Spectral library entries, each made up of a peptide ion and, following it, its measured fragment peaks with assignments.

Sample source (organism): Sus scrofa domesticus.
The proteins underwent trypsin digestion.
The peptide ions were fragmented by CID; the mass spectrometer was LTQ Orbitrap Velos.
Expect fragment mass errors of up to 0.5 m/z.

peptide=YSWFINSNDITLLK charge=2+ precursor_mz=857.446
306.13 : 3
374.22 : 3
403.19 : 4
419.13 : 14 [b3-18]
420.13 : 4 [b3-18 M+1]
421.19 : 7
437.20 : 3 [b3]
447.25 : 5
474.40 : 12 [y4]
516.36 : 5
534.32 : 3
556.27 : 10 [a4]
566.10 : 7
584.16 : 9 [b4]
587.54 : 3 [y5]
662.40 : 5
669.37 : 7 [a5]
679.44 : 9 [b5-18]
680.51 : 3 [b5-18 M+1]
697.37 : 9 [b5]
718.74 : 5
723.83 : 11
724.45 : 3
732.58 : 30 [y12(2+)]
746.13 : 4
756.74 : 4
775.90 : 6 [y13(2+)]
780.48 : 3
783.34 : 5 [a6]
784.58 : 4
793.31 : 6 [b6-18]
794.50 : 3
804.57 : 4
810.69 : 3
811.50 : 3 [b6]
813.41 : 7
815.83 : 4
816.54 : 13 [y7]
817.42 : 4 [y7 M+1]
835.36 : 3
836.44 : 8
839.26 : 21
839.91 : 14
840.69 : 6
845.47 : 4
848.23 : 4
903.49 : 27 [y8]
904.65 : 10 [y8 M+1]
956.80 : 3
999.61 : 5 [y9-18]
1000.59 : 10 [y9-17]
1001.51 : 6 [y9-17 M+1]
1017.59 : 100 [y9]
1018.52 : 33 [y9 M+1]
1113.79 : 6
1114.72 : 3
1130.61 : 49 [y10]
1131.61 : 22 [y10 M+1]
1132.33 : 3
1277.75 : 35 [y11]
1278.79 : 14 [y11 M+1]
1454.74 : 7 [b12]
1550.85 : 4
1567.82 : 4 [b13]
P(correct): 99%